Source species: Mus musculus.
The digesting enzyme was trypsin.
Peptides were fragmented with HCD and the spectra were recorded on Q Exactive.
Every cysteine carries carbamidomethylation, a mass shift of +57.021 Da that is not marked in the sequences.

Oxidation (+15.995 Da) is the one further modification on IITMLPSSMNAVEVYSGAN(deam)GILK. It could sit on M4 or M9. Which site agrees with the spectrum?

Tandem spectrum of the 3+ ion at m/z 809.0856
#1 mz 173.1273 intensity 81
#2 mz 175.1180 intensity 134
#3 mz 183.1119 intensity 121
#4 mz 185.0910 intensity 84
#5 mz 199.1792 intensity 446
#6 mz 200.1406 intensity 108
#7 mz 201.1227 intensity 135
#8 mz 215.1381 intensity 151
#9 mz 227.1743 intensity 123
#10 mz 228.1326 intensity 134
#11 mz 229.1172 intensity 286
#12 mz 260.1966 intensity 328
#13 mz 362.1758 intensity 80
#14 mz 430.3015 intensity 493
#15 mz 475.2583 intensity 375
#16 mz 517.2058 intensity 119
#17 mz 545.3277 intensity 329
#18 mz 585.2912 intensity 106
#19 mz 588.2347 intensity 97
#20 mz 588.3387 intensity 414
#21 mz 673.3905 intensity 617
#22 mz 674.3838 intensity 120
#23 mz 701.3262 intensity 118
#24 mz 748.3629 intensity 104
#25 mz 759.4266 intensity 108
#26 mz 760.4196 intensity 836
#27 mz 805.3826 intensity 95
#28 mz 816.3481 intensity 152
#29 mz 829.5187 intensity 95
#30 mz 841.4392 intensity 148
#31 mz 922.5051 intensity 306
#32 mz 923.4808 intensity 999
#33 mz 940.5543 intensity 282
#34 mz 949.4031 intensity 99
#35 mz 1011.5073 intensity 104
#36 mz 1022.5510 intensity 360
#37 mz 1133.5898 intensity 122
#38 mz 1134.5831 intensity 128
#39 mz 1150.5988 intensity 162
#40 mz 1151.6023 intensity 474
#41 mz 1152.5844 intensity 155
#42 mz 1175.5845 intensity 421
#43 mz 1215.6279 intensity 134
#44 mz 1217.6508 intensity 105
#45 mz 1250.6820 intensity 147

M4 is the site: IITM(ox)LPSSMNAVEVYSGAN(deam)GILK. The modification must be on M4, not on M9, to fit b4 at 475.2583 and b5 at 588.3387.

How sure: firm, 99%
Peak assignments:
  185.0910 internal-PS
  199.1792 a2
  201.1227 internal-VE-CO
  215.1381 internal-IT
  227.1743 b2
  229.1172 internal-VE
  260.1966 y2
  362.1758 internal-ITM(ox)
  430.3015 y4
  475.2583 b4
  517.2058 internal-PSSMN
  545.3277 y5
  588.3387 b5
  673.3905 y7
  760.4196 y8
  841.4392 b8-H2O
  923.4808 y9
  1022.5510 y10
  1133.5898 y11-H2O
  1134.5831 y11-NH3
  1151.6023 y11
  1175.5845 b11